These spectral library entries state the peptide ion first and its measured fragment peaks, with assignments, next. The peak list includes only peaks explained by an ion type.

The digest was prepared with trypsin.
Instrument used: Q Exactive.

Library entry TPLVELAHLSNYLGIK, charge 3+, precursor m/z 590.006
```text
129.101(342) "y1-H2O",
130.086(402) "y1-NH3",
136.076(523) "imm(Y)",
147.113(461) "y1",
171.113(380) "a2",
183.150(438) "int(PL-CO)",
199.108(355) "b2",
201.124(132) "int(LS)",
211.144(234) "int(PL)",
229.119(119) "int(VE)",
260.197(127) "y2",
312.192(237) "b3",
317.218(370) "y3",
342.203(145) "int(LVE)",
430.302(204) "y4",
623.374(113) "int(PLVELA)",
728.911(447) "y13++",
794.440(999) "y7",
907.523(799) "y8",
1044.585(652) "y9",
1115.614(325) "y10"
```
Est. probability: 99%

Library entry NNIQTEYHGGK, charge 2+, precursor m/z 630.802
```text
87.056(143) "a1",
101.071(56) "imm(Q)",
110.071(292) "imm(H)",
129.102(88) "y1-H2O",
201.099(140) "a2",
212.067(400) "b2-NH3",
229.093(999) "b2",
261.156(338) "y3",
325.151(97) "b3-NH3",
342.178(349) "b3",
398.215(355) "y4",
791.372(611) "y7",
902.402(573) "y8-NH3",
919.425(370) "y8"
```
Est. probability: 99%